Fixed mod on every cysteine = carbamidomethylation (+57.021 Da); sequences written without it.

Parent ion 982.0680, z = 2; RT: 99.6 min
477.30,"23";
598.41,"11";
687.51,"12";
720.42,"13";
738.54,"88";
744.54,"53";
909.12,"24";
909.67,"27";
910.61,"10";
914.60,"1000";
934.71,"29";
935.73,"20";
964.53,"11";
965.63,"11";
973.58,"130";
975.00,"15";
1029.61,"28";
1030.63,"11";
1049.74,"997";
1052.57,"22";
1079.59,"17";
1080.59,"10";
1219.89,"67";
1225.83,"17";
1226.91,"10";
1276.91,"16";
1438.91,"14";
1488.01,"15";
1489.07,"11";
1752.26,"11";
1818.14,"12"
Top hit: VLNVVGRPVDGLGPISQDK - 0.90
Mods: none
Explained intensity: 87%
Observed mass: 1962.121 Da
Order not fixed by the main ion series: V1-R7, P8-V9, G11-L12, P14-I15, S16-D18
Peak labels:
477.30,"23" (y4);
598.41,"11" (n/a);
687.51,"12" (y6);
720.42,"13" (n/a);
738.54,"88" (b7);
744.54,"53" (y7);
909.12,"24" (b18 2+);
909.67,"27" (n/a);
910.61,"10" (n/a);
914.60,"1000" (y9);
934.71,"29" (b9);
935.73,"20" (b9 M+1);
964.53,"11" (n/a);
965.63,"11" (n/a);
973.58,"130" (n/a);
975.00,"15" (n/a);
1029.61,"28" (y10);
1030.63,"11" (y10 M+1);
1049.74,"997" (b10);
1052.57,"22" (n/a);
1079.59,"17" (n/a);
1080.59,"10" (n/a);
1219.89,"67" (b12);
1225.83,"17" (n/a);
1226.91,"10" (n/a);
1276.91,"16" (b13);
1438.91,"14" (n/a);
1488.01,"15" (n/a);
1489.07,"11" (n/a);
1752.26,"11" (n/a);
1818.14,"12" (n/a)

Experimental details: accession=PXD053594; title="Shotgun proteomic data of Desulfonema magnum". Material from Desulfonema magnum str. Montpellier was analysed. The digest was prepared with trypsin. Instrument | Bruker Daltonics amaZon series. Fragment masses are of low resolution, good to about 0.5 m/z.